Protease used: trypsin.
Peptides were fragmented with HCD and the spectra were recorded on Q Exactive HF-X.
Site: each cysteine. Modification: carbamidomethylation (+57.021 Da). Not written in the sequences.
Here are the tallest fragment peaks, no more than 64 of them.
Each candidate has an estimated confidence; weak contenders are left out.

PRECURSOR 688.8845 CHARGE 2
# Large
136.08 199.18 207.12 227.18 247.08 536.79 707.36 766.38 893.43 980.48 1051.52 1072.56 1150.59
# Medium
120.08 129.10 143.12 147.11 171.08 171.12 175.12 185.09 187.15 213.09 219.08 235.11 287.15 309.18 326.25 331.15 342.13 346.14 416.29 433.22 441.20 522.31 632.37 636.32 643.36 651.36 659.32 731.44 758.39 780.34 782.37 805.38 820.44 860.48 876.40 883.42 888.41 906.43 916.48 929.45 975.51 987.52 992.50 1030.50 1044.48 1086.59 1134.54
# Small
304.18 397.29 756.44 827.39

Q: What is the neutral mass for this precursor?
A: Neutral mass: 1375.754 Da; formula: (m/z − 1.00728) × 2.

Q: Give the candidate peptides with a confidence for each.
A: IIVACIASNIM[+15.9949]R (prob. 0.99)

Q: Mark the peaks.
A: y1 175.12, a2 199.18, b2 227.18, b3 326.25, internal-VAC 331.15, b4 397.29, y5 636.32, y6-CH4SO 643.36, y6 707.36, y7-CH4SO 756.44, y7 820.44, y8-CH4SO 916.48, y8 980.48, y9-CH4SO 987.52, y9 1051.52, y10-CH4SO 1086.59, y10 1150.59

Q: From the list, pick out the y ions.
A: y1, y5, y6, y7, y8, y9 and y10.

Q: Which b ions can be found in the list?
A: b2, b3 and b4.

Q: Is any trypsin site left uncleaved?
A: No site was missed.

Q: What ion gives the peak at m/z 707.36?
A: m/z 707.36, ion y6, the last 6 residues (ASNIMR), charge 1+.